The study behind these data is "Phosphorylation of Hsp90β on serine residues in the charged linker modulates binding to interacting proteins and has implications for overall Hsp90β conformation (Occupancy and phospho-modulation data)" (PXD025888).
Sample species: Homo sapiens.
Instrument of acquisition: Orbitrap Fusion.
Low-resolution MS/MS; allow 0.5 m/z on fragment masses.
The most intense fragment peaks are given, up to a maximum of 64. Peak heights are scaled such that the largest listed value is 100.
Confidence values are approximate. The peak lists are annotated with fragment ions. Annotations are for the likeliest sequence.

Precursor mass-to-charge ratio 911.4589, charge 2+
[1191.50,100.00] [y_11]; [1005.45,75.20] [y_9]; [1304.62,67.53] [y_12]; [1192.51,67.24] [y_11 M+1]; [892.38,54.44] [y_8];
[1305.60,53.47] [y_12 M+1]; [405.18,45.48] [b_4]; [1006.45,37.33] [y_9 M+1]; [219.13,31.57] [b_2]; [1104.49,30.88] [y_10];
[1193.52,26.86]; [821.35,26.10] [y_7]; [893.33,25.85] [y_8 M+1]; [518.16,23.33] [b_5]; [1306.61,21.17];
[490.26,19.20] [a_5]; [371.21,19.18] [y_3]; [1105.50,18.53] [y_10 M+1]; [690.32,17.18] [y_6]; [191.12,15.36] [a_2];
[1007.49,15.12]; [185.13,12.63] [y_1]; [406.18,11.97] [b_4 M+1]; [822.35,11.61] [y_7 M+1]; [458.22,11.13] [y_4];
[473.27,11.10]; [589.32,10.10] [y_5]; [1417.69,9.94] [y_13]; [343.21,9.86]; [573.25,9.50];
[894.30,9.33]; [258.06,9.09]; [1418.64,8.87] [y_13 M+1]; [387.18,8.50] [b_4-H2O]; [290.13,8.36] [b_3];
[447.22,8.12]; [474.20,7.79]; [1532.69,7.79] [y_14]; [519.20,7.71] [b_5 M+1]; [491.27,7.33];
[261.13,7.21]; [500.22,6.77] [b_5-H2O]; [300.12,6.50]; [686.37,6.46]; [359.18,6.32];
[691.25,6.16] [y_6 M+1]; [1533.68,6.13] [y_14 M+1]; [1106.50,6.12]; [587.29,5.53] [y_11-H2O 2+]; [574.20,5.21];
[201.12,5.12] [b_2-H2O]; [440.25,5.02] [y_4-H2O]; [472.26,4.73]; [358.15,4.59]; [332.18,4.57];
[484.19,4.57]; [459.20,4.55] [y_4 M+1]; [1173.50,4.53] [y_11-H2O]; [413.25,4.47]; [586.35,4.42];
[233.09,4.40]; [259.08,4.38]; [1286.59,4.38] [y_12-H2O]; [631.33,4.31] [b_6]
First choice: FAADIISVLAMTMSGER(+10.01)
How sure: 0.99
PTMs: a heavy SILAC label on R17; Theoretical neutral mass: 1820.9040 Da; Error: -0.4 ppm; Cleavages seen: 14 of 16; Taxon: Homo sapiens; Precursor neutral mass: 1820.903 Da; Residues whose order the peaks leave open: F1-A2, G15-E16